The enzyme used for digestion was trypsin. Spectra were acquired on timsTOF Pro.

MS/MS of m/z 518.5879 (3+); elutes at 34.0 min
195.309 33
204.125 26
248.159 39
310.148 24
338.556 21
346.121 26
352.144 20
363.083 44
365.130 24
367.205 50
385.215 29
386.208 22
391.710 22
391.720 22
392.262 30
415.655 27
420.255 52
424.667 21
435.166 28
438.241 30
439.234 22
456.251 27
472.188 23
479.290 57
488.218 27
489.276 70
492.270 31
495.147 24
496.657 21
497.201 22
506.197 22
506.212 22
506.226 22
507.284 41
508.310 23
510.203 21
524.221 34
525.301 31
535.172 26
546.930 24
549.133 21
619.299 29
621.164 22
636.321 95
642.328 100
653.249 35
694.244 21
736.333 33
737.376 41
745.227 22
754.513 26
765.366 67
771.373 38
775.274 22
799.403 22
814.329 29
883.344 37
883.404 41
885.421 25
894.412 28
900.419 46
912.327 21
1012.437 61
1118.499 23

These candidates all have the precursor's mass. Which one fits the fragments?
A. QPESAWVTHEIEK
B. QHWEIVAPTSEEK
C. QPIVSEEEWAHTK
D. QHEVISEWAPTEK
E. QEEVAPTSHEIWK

Candidate C. In terms of matched b and y ions, the counts are 0 for A, 0 for B, 7 for C, 0 for D and 1 for E.

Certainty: 0.99
Annotation: [(248.159, "y2"), (310.148, "int. AHT"), (346.121, "int. SEE"), (367.205, "y3-H2O"), (385.215, "y3"), (420.255, "b4-H2O"), (438.241, "y4-H2O"), (439.234, "y4-NH3"), (456.251, "y4"), (506.226, "y8-H2O^2"), (507.284, "b5-H2O"), (524.221, "int. EWAH"), (525.301, "b5"), (636.321, "b6-H2O"), (642.328, "y5"), (765.366, "b7-H2O"), (771.373, "y6"), (883.404, "y7-NH3"), (894.412, "b8-H2O"), (900.419, "y7"), (1012.437, "y8-NH3")]